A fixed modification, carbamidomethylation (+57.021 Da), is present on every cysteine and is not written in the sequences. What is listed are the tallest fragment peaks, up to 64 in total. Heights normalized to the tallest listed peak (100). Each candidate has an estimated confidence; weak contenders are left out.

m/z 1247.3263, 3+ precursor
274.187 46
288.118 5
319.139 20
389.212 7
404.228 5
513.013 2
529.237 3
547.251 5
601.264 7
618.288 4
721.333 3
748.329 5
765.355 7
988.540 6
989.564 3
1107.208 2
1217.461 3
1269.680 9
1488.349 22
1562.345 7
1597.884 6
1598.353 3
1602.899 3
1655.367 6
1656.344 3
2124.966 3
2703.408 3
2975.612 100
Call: FGNIDAFPNLLGGGLAVKEEREPLVDVIKGSDDVR
Probability correct: 60%
Could also be: anything else, 40%
Peak identities:
m/z 274.19: y2+
m/z 389.21: y3+
m/z 988.54: y9+
m/z 2975.61: y28+
m/z 319.14: b3+
m/z 547.25: b5+
m/z 618.29: b6+
m/z 765.36: b7+
m/z 1269.68: b24++
m/z 529.24: b5-H2O+
m/z 601.26: b6-NH3+
m/z 748.33: b7-NH3+

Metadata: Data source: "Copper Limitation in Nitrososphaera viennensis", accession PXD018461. The sample derives from Nitrososphaera viennensis EN76. Biomass filtered, bead-beating lysis, TRIzol protein extraction, methanol/acetone wash, in-solution Lys-C/trypsin digestion, desalting; 0.5 µg peptides on EASY-Spray C18, label-free DDA HCD on Q Exactive Plus. Proteolysis was carried out with trypsin. These spectra were measured on Q Exactive Plus. Fragment peaks have been charge-reduced to 1+ wherever their charge could be determined.